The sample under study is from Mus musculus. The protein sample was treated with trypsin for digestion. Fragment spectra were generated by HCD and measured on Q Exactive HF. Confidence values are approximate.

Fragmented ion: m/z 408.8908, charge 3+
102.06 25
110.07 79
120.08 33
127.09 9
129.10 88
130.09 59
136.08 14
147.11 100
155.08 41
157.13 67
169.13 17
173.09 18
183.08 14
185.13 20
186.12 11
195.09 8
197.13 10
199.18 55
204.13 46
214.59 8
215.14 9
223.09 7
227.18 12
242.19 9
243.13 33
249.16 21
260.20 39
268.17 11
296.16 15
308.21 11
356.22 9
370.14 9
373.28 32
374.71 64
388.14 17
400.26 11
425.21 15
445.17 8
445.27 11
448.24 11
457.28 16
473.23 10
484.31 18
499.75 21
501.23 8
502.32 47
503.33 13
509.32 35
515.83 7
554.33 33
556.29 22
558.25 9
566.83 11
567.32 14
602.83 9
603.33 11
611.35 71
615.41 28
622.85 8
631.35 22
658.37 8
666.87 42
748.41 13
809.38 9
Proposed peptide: ILCFHGPPGVGK (confident, 99%)
Share of listed intensity explained: 53% | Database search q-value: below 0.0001 | Source protein: Lon protease homolog, mitochondrial (Lonp1, Q8CGK3) | Location: 507-518 | Organism: Mus musculus | Neutral mass: 1223.651 Da
Peak assignments:
147.11	y1+
129.10	y1-H2O+
110.07	imm. H
611.35	y7+
374.71	y8++
130.09	y1-NH3+
199.18	a2+
204.13	y2+
155.08	internal GP
554.33	y6+
120.08	imm. F
556.29	y11++
499.75	y10++
388.14	internal CFH
457.28	y5+
748.41	y8+
227.18	b2+
448.24	y9++
186.12	y2-H2O+
127.09	internal GP-CO
195.09	internal HG
445.17	internal CFHG
501.23	internal LCFH